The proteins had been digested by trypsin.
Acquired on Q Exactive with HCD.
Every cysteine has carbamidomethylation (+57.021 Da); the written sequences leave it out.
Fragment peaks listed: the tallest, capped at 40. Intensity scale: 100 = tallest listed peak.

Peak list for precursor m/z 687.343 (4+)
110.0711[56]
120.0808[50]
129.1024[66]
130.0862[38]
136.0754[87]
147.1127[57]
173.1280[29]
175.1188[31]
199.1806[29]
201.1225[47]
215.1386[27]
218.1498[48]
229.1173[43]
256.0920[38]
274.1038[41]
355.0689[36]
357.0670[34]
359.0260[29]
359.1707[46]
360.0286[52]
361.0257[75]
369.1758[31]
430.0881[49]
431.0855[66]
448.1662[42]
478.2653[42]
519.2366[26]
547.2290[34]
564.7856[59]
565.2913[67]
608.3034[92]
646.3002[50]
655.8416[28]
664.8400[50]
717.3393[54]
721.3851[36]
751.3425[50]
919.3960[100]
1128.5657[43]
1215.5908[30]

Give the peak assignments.
147.1127 y1 +K | 218.1498 y2 +A | 478.2653 y4 +PY | 565.2913 y5 +S | 1128.5657 y10 | 564.7856 y10++ | 1215.5908 y11 +S | 608.3034 y11++ | 664.8400 y12++ +L | 721.3851 y13++ +L | 448.1662 b3 +M(ox)YH | 547.2290 b4 +V | 646.3002 b5 +V | 717.3393 b6 +A | 359.1707 b6++ | 919.3960 b8 +SD | 129.1024 y1-H2O | 130.0862 y1-NH3 | 201.1225 y2-NH3 | 655.8416 y12-H2O++ | 519.2366 a4 | 215.1386 internal-TL | 229.1173 internal-DL | 256.0920 internal-ASD-H2O | 274.1038 internal-ASD | 110.0711 Imm-H | 136.0754 Imm-Y

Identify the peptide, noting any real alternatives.
M(ox)YHVVASDLDGTLLSPDHTLSPYAK 99%

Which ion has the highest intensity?
The signal at m/z 919.3960 corresponds to b8, namely the first 8 residues (MYHVVASD), charge 1+.

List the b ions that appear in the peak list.
b3, b4, b5, b6 and b8.

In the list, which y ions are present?
y1, y2, y4, y5, y10, y11, y12 and y13.

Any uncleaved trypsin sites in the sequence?
Missed cleavages: none.